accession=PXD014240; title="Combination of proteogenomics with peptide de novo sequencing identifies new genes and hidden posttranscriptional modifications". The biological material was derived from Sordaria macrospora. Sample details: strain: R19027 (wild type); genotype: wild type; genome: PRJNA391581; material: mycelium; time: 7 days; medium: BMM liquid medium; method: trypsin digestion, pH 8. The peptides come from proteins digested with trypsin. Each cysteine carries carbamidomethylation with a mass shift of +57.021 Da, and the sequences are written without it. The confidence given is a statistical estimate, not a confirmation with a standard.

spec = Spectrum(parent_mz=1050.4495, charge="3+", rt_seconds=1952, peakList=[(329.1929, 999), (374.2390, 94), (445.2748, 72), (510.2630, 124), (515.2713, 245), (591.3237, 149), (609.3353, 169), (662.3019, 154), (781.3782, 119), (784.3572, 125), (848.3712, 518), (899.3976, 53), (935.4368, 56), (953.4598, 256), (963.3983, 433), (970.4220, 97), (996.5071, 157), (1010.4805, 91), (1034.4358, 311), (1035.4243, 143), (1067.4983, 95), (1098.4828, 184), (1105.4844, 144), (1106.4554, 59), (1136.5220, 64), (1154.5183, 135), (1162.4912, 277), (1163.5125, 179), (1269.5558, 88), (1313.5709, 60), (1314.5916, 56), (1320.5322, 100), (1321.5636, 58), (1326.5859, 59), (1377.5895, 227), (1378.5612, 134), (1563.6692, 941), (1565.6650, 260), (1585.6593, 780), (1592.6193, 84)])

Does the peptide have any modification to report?
Yes, list deamidation on N14 and oxidation on M31.

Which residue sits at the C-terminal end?
Arginine (R).

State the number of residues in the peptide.
The peptide is 35 residues long.

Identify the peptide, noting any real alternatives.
{"VTAHTVGDTAGGSN[Deamidated]GSGSGGTGGTGAADGEM[Oxidation]WPGR": "95%"}

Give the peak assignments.
329.1929 y3, 510.2630 b5, 515.2713 y4, 591.3237 b6-H2O, 609.3353 b6, 662.3019 y5, 781.3782 b8, 848.3712 y7, 899.3976 y8-CH4SO, 953.4598 b10, 963.3983 y8, 1010.4805 b11, 1034.4358 y9, 1067.4983 b12, 1105.4844 y10, 1136.5220 b13-H2O, 1162.4912 y11, 1269.5558 b14, 1320.5322 y30^2, 1326.5859 b15, 1377.5895 y14

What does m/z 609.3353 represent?
m/z 609.3353 corresponds to b6, i.e. the first 6 residues (VTAHTV), charge 1+.

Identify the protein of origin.
Trafficking protein particle complex subunit (SMACR_07971, A0A8S8ZRA3), residues 185 to 219.

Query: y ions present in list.
y3, y4, y5, y7, y8, y9, y10, y11, y14 and y30.